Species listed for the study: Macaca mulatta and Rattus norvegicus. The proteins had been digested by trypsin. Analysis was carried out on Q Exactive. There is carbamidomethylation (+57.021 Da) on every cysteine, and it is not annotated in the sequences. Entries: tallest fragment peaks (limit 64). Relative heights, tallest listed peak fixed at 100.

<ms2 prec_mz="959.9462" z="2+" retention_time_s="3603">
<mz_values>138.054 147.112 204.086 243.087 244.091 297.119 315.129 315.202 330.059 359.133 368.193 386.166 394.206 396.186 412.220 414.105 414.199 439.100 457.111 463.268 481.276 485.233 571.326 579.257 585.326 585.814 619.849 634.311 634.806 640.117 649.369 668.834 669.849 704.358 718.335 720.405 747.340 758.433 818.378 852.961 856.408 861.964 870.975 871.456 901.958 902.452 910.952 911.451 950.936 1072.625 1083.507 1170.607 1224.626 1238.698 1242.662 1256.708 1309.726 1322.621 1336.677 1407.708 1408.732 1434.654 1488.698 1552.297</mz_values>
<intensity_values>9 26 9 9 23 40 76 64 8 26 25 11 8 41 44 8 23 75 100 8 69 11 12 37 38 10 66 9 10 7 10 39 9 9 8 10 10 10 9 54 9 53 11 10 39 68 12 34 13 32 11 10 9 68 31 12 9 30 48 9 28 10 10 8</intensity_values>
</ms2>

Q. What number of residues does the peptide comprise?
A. The peptide has 18 residues.

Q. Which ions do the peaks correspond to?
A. 147.112 y1 | 315.202 y3 | 579.257 y5 | 747.340 y7 | 818.378 y8 | 1170.607 y11 | 585.814 y11(2+) | 1434.654 y13 | 244.091 b2 | 315.129 b3 | 414.199 b4 | 485.233 b5 | 481.276 y5-H3PO4 | 649.369 y7-H3PO4 | 720.405 y8-H3PO4 | 1072.625 y11-H3PO4 | 1336.677 y13-H3PO4 | 668.834 y13-H3PO4(2+) | 1407.708 y14-H3PO4 | 704.358 y14-H3PO4(2+) | 297.119 b3-H2O | 396.186 b4-H2O | 1083.507 b10-H2O | 1242.662 b13-H3PO4 | 1322.621 b13-H2O | 910.952 precursor-H3PO4(2+) | 950.936 precursor-H2O(2+)

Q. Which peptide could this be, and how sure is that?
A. ENAVAPS[+79.9663]PVRAPAPS[+79.9663]PAK, 99%

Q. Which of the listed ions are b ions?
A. b2, b3, b4 and b5.

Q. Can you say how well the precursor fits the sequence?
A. We calculate m/z 959.9448, so the error is +1.4 ppm.

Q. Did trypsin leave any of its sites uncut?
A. 1, on the C-terminal side of R10.